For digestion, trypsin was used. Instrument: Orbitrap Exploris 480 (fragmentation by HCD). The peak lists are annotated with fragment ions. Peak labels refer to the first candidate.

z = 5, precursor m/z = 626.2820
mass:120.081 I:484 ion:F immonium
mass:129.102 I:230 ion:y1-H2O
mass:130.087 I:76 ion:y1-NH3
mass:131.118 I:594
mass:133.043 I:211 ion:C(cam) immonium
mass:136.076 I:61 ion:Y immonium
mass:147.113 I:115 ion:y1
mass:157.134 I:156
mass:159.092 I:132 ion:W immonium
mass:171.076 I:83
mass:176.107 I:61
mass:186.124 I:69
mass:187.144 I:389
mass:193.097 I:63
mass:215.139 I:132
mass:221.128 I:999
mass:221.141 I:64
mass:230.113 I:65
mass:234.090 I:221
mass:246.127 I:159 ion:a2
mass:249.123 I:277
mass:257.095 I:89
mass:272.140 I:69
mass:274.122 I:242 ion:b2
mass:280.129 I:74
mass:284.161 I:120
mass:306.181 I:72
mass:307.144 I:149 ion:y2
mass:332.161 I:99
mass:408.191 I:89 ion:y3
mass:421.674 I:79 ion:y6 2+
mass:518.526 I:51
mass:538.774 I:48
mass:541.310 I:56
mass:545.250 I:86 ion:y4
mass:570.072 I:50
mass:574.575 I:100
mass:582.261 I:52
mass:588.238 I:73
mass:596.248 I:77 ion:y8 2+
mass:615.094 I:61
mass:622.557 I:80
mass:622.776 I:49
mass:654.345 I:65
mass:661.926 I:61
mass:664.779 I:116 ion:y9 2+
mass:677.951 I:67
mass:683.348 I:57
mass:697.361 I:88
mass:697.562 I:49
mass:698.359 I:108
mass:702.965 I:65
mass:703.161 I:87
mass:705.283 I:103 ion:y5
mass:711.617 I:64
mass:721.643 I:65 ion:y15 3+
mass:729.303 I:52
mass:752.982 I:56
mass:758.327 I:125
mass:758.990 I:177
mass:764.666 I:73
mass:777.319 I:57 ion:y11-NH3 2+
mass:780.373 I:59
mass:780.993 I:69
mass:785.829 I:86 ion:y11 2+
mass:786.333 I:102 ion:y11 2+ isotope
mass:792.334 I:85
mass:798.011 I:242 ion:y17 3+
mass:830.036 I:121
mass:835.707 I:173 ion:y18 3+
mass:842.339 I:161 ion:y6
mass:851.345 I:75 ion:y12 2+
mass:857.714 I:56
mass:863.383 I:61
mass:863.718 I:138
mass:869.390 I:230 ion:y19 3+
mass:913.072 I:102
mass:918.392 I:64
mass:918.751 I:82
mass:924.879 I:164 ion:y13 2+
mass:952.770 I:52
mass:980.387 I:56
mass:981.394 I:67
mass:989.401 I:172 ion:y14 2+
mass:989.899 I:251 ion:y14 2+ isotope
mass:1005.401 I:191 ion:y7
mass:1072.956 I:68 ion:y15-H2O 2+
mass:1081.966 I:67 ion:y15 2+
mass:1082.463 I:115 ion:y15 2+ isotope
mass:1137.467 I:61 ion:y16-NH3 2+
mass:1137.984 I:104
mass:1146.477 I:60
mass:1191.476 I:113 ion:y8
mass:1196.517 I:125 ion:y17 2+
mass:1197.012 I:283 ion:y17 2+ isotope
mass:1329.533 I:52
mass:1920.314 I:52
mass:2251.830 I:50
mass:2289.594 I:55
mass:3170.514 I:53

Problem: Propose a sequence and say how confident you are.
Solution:
* LC(cam)TFTITQK(cam)EFMNQHWYHC(cam)HTC(cam)K (prob. 85%)

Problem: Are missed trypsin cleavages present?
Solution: Count: 0.

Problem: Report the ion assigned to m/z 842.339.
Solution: Identity of m/z 842.339: y6 - the last 6 residues (HCHTCK), charge 1+.

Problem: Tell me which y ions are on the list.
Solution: y1, y2, y3, y4, y5, y6, y7, y8, y9, y11, y12, y13, y14, y15, y17, y18 and y19.

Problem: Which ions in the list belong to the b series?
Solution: b2.